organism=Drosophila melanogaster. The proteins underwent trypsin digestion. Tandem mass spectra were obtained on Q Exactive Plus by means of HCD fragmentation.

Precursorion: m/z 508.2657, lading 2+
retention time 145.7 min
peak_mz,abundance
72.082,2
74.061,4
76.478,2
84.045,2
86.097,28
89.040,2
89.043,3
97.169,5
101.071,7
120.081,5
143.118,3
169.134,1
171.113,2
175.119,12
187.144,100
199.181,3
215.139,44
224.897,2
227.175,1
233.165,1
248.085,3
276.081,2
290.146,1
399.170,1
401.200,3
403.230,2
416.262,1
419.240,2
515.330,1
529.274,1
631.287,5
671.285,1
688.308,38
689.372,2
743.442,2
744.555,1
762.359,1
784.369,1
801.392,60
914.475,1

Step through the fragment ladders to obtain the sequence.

Precursor m/z 508.2657, charge 2+, neutral mass 1014.517 Da.

y series, read from the C-terminus, starting from water plus a proton (19.018):
y1 175.119: +156.101 = R
y2 290.146: +115.027 = D
y3 403.230: +113.084 = L/I
y4 631.287: +228.057 = C(+125.05)
y5 688.308: +57.021 = G
y6 801.392: +113.084 = L/I
y7 914.475: +113.083 = L/I
What is left from the last y ion to MH+: 101.05 = T

The matched peptide is TLLGC[Nethylmaleimide]LDR, calculated mass 1014.517 Da. Caveat: nothing in these steps tells L from I.

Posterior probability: 0.99
Peak labels: 74.061 -> a(1); 86.097 -> Imm-L/I; 143.118 -> internal-LG-CO; 171.113 -> internal-LG; 175.119 -> y(1); 187.144 -> a(2); 199.181 -> internal-LL-CO; 215.139 -> b(2); 227.175 -> internal-LL; 290.146 -> y(2); 399.170 -> internal-LGC[Nethylmaleimide]; 401.200 -> y(6)^2; 403.230 -> y(3); 631.287 -> y(4); 671.285 -> y(5)-NH3; 688.308 -> y(5); 784.369 -> y(6)-NH3; 801.392 -> y(6); 914.475 -> y(7)